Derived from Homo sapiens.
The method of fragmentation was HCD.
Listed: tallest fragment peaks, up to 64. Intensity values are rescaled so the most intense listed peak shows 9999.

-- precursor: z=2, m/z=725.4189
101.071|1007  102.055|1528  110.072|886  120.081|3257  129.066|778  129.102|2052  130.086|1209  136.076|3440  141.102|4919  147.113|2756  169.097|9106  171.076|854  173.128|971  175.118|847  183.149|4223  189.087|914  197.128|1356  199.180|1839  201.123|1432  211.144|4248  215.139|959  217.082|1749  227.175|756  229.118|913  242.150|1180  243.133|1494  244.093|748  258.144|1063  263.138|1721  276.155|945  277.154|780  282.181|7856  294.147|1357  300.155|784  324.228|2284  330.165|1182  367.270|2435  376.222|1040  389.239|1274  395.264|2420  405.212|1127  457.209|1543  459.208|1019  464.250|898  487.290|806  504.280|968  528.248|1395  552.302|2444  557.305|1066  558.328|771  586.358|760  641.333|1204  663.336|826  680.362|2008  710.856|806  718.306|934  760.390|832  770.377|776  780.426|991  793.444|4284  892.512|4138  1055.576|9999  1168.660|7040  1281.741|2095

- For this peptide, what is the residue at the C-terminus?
  K = lysine.

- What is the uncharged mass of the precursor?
  Subtract 1.00728 from the m/z and multiply the result by 2: 1448.823 Da.

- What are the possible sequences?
  APIIYVLQYLEK
Conf.: almost certain, 99%
Other candidates: none found

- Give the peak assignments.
  147.113 -> y(1), 276.155 -> y(2), 389.239 -> y(3), 552.302 -> y(4), 680.362 -> y(5), 793.444 -> y(6), 892.512 -> y(7), 1055.576 -> y(8), 1168.660 -> y(9), 1281.741 -> y(10), 169.097 -> b(2), 282.181 -> b(3), 395.264 -> b(4), 558.328 -> b(5), 129.102 -> y(1)-H2O, 130.086 -> y(1)-NH3, 258.144 -> y(2)-H2O, 663.336 -> y(5)-NH3, 141.102 -> a(2), 367.270 -> a(4), 183.149 -> internal PI-CO, 199.180 -> internal II-CO, 211.144 -> internal PI, 215.139 -> internal LE-CO, 227.175 -> internal II, 242.150 -> internal LQ, 243.133 -> internal LE, 263.138 -> internal YV, 277.154 -> internal IY, 324.228 -> internal PII, 376.222 -> internal IYV, 405.212 -> internal LQY, 487.290 -> internal PIIY, 504.280 -> internal YVLQ, 586.358 -> internal PIIYV, 101.071 -> imm(Q), 102.055 -> imm(E), 136.076 -> imm(Y)